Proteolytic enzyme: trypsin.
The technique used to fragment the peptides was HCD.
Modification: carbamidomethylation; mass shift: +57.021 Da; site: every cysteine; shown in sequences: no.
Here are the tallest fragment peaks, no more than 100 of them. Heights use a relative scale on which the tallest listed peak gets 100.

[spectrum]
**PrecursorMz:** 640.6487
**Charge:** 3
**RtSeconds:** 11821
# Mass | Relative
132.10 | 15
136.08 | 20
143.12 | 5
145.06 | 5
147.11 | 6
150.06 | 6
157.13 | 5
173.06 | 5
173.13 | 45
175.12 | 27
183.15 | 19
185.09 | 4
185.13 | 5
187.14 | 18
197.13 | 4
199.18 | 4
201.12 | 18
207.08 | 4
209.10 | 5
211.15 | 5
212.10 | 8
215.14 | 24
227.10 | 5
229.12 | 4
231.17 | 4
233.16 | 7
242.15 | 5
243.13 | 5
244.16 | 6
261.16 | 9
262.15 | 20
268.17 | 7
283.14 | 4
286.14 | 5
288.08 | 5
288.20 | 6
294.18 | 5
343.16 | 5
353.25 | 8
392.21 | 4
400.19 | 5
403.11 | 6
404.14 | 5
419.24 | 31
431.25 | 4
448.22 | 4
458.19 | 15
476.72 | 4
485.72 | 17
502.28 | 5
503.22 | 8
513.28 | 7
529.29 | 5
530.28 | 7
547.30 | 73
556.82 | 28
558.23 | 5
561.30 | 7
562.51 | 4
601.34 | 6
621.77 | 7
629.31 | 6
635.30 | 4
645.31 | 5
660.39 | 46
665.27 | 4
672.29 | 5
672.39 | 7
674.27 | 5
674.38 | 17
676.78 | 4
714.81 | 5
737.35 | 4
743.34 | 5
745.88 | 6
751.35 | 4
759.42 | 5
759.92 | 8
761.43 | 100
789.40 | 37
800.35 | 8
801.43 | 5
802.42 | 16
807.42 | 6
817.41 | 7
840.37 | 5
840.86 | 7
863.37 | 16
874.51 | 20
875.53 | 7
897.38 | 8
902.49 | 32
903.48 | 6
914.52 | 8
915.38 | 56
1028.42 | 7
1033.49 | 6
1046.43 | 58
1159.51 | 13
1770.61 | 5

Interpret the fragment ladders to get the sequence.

Neutral precursor mass: 1918.924 Da, from m/z 640.6487 at charge 3+.

With water plus a proton (19.018) as the starting point, the y ladder from the C-terminus reads:
y1 175.12: +156.10 = R
y2 288.20: +113.08 = L/I
y3 419.24: +131.04 = M
y4 547.30: +128.06 = Q
y5 660.39: +113.09 = L/I
y6 761.43: +101.04 = T
y7 874.51: +113.08 = L/I
Between the last y ion and the whole peptide (MH+): 1045.42 = a gap, not read here

In the b series, reading runs from the N-terminus and begins at a proton (1.007):
b2 173.06: +172.05 = possibly D + G
b3 288.08: +115.02 = D
b4 403.11: +115.03 = D
b6 672.29: +269.18 = possibly L/I + R
b7 800.35: +128.06 = Q
b8 915.38: +115.03 = D
b9 1046.43: +131.05 = M
b10 1159.51: +113.08 = L/I

Partial sequence: <gap 172.05>DD<gap 269.18>QDMLTLQMLR. Leu and Ile weigh the same, so both are written L.

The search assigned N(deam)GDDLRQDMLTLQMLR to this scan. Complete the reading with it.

172.05: N(deam)G, 172.048 by calculation
269.18: LR, 269.185 by calculation
Whole peptide: calculated 1918.924 Da, measured 1918.924.

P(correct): 99%
Peak identities: 175.12 is y1; 288.20 is y2; 419.24 is y3; 547.30 is y4; 660.39 is y5; 761.43 is y6; 874.51 is y7; 759.42 is y12++; 173.06 is b2; 288.08 is b3; 403.11 is b4; 672.29 is b6; 800.35 is b7; 915.38 is b8; 458.19 is b8++; 1046.43 is b9; 1159.51 is b10; 751.35 is b13++; 529.29 is y4-H2O; 530.28 is y4-NH3; 897.38 is b8-H2O; 1028.42 is b9-H2O; 621.77 is b11-H2O++; 145.06 is a2; 187.14 is LT-CO internal; 197.13 is LT-H2O internal; 201.12 is DL-CO internal; 215.14 is LT internal; 229.12 is DL internal; 242.15 is LQ internal; 513.28 is DLRQ internal; 759.92 is y12++ 13C